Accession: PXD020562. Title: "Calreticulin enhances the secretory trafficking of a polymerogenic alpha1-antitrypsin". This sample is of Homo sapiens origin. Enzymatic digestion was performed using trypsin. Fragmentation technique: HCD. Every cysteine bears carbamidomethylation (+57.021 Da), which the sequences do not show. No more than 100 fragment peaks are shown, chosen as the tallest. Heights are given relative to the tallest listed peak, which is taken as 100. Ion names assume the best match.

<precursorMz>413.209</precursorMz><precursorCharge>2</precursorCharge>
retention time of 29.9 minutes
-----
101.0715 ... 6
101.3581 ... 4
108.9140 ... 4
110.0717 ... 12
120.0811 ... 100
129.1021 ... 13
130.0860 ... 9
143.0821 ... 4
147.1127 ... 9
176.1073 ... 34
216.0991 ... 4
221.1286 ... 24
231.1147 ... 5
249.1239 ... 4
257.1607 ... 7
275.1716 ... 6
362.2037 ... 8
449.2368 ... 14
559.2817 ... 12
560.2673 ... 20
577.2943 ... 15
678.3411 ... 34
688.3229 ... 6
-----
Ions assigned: 147.1127 is y1, 275.1716 is y2, 362.2037 is y3, 449.2368 is y4, 577.2943 is y5, 678.3411 is y6, 249.1239 is b2, 129.1021 is y1-H2O, 130.0860 is y1-NH3, 257.1607 is y2-H2O, 559.2817 is y5-H2O, 560.2673 is y5-NH3, 231.1147 is b2-H2O, 221.1286 is a2, 216.0991 is int(QS), 101.0715 is Imm-Q, 120.0811 is Imm-F
Rank 1: FTQSSQK 0.99
Elemental formula: C35H56N10O13
Calculated monoisotopic mass: 824.4028 Da
Bonds covered: 6 of 6
From protein: Golgi-specific brefeldin A-resistance guanine nucleotide exchange factor 1 (GBF1, Q92538)
Taxon: Homo sapiens
Measured neutral mass: 824.403 Da
Residues the ladder does not order: none